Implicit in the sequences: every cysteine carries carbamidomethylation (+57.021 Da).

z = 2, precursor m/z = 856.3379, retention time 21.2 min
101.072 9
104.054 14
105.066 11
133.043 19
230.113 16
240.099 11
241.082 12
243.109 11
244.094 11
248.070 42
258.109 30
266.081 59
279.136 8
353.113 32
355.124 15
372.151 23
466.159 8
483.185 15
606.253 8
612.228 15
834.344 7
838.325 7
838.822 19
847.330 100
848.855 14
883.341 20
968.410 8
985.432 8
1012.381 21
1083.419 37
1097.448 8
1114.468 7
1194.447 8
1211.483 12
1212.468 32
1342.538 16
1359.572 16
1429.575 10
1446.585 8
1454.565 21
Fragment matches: 266.081 y2+, 353.113 y3+, 883.341 y8+, 1012.381 y9+, 1083.419 y10+, 1212.468 y11+, 1454.565 y13+, 258.109 b2+, 372.151 b3+, 985.432 b8+, 1114.468 b9+, 1359.572 b12+, 1446.585 b13+, 248.070 y2-H2O+, 1194.447 y11-H2O+, 240.099 b2-H2O+, 241.082 b2-NH3+, 355.124 b3-NH3+, 483.185 b4-NH3+, 612.228 b5-NH3+, 968.410 b8-NH3+, 1097.448 b9-NH3+, 1211.483 b11-NH3+, 606.253 b11-NH3++, 1342.538 b12-NH3+, 1429.575 b13-NH3+, 101.072 a1+, 230.113 a2+, 847.330 precursor-H2O++, 243.109 int NQ, 244.094 int EN, 104.054 imm(M), 133.043 imm(C(cam))
Leading candidate: QENQEAEREGGMSCS (0.99)
Mods: only the fixed ones
Elemental formula: C63H102N22O30S2
Monoisotopic mass: 1710.6574 Da
Error: +2.3 ppm
Intensity explained: 90%
Protein: Prolyl hydroxylase EGLN2 (EGLN2, Q96KS0)
Taxon: Homo sapiens
Precursor neutral mass: 1710.661 Da
Order taken from the database: Q1-E2, G10-M12, C14-S15

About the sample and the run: The sample material stems from Homo sapiens. Sample conditions: strain: HEK293T; medium: DMEM with 10% fetal calf serum and 2 mM glutamine; method: Q Exactive, HCD, label-free. The fragmentation method was HCD.